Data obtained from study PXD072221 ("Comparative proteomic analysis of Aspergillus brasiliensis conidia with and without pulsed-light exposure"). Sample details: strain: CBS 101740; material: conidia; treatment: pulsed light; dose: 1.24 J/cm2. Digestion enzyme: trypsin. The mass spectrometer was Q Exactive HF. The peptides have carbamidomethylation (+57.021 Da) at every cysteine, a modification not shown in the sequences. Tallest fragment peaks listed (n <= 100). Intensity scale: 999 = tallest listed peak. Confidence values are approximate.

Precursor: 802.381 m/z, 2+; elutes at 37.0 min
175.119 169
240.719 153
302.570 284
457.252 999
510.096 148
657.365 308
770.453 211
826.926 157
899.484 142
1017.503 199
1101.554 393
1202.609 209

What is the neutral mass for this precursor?
Mass (neutral) 1602.747 Da, computed as (m/z − 1.00728) × 2.

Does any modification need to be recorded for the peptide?
None to report.

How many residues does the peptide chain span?
Its length is 15 residues.

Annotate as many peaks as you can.
y(1) +R 175.119
y(4) +PNA 457.252
y(6) +SI 657.365
y(7) +I 770.453
y(10) +SDE 1101.554
y(11) +T 1202.609

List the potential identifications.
{"GENTTSDEISIPNAR": "99%"}

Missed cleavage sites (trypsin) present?
None present.

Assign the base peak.
m/z 457.252 is assigned as y(4), that is, the last 4 residues (PNAR), charge 1+.

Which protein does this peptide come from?
Uncharacterized protein (ASPBRDRAFT_193969, A0A1L9UUE7), residues 1592 to 1606.

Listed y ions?
y1, y4, y6, y7, y10 and y11.